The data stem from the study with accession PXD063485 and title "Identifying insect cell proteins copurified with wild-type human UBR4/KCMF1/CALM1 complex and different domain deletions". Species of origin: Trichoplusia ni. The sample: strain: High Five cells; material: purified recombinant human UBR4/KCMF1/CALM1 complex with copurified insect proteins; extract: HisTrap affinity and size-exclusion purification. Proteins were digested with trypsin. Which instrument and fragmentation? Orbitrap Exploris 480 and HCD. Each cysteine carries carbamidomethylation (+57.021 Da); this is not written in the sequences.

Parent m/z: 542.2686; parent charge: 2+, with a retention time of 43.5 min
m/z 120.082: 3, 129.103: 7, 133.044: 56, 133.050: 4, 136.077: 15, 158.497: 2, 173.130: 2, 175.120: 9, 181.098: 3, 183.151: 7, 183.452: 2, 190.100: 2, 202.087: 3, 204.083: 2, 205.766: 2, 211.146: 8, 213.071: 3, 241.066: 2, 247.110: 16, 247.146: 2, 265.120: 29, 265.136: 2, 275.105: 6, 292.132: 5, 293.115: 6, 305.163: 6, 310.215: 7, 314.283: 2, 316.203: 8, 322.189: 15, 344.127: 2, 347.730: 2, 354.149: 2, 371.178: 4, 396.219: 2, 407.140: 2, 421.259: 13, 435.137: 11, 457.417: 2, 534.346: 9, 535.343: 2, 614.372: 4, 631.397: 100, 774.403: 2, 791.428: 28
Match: EYCPLVFR (confident)
Modified residues: only the fixed ones; Chemical formula: C50H74N12O13S; Theoretical neutral mass: 1082.5219 Da; Precursor error: +0.7 ppm; Bond coverage: 6 of 7; From protein: Phosphatidylinositol 5-phosphate 4-kinase type-2 alpha isoform X1 (LOC113493839, A0A7E5VHE1); Taxon: Trichoplusia ni; Precursor neutral mass: 1082.523 Da; Residues whose order the peaks leave open: E1-Y2
Peak identities:
- y1, 175.120
- y2, 322.189
- y3, 421.259
- y4, 534.346
- y5, 631.397
- y5^2, 316.203
- y6, 791.428
- y6^2, 396.219
- b2, 293.115
- y2-17, 305.163
- y5-17, 614.372
- y6-17, 774.403
- b2-18, 275.105
- b3-18, 435.137
- a2, 265.120
- int PL-28, 183.151
- int PL, 211.146
- int VF, 247.146
- int PLV, 310.215
- int CPL, 371.178
- F immonium, 120.082
- C(cam) immonium, 133.044
- Y immonium, 136.077